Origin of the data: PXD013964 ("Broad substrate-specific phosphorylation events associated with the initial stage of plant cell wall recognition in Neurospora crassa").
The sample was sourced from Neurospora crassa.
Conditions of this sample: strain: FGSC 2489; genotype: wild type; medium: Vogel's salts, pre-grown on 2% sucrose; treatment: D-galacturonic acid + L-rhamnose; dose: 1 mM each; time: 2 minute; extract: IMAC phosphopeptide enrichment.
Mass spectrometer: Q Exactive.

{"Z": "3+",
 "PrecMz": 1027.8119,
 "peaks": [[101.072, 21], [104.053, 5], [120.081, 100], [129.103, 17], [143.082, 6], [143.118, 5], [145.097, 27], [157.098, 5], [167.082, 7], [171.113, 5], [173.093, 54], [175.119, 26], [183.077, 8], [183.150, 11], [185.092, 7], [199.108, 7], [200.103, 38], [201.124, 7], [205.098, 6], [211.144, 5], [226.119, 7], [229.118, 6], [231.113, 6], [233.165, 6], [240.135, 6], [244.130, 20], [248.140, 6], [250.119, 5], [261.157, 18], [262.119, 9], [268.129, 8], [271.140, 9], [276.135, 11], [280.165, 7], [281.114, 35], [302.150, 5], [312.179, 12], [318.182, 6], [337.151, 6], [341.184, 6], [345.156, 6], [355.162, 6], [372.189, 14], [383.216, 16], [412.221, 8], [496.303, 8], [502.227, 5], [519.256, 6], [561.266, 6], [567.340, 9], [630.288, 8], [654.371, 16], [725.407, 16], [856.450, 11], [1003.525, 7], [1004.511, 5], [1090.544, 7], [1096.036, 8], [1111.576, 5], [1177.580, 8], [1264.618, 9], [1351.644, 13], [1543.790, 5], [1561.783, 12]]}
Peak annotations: no ion series assigned
Interpretation: no reliable match
Observed mass: 3080.414 Da